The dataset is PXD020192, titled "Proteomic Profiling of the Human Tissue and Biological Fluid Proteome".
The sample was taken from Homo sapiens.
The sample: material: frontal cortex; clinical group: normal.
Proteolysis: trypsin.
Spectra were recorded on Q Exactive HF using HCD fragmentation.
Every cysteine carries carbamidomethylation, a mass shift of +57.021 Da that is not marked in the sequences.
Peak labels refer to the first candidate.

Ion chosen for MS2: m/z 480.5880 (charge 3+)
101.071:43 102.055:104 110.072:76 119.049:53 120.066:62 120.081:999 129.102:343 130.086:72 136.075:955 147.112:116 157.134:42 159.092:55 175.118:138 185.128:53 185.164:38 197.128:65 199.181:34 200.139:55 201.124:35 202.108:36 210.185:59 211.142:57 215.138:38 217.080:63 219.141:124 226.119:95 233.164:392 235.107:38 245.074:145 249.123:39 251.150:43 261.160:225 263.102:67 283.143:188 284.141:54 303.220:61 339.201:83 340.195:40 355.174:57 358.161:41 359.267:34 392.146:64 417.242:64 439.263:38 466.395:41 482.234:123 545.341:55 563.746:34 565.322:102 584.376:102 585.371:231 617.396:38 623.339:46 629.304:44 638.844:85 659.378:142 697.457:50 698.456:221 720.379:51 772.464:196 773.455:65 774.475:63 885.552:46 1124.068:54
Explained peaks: 175.118 -> y1 +R | 417.242 -> y3 +LE | 545.341 -> y4 +K | 659.378 -> y5 +N | 772.464 -> y6 +L | 885.552 -> y7 +I | 565.322 -> y9++ +DE | 638.844 -> y10++ +F | 283.143 -> a2 | 720.379 -> parent++ | 217.080 -> int. DE-CO | 235.107 -> int. FD-CO | 245.074 -> int. DE | 263.102 -> int. FD | 358.161 -> int. DEI | 392.146 -> int. FDE | 102.055 -> imm. E | 120.081 -> imm. F | 136.075 -> imm. Y
Leading candidate: YFDEILNKLER, 0.99
Modifications: none | Chemical formula: C66H102N16O20 | Theoretical neutral mass: 1438.7456 Da | Bond coverage: 8 of 10 | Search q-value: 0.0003 | Measured neutral mass: 1438.742 Da | Order not shown by the fragments: D3-E4, L9-E10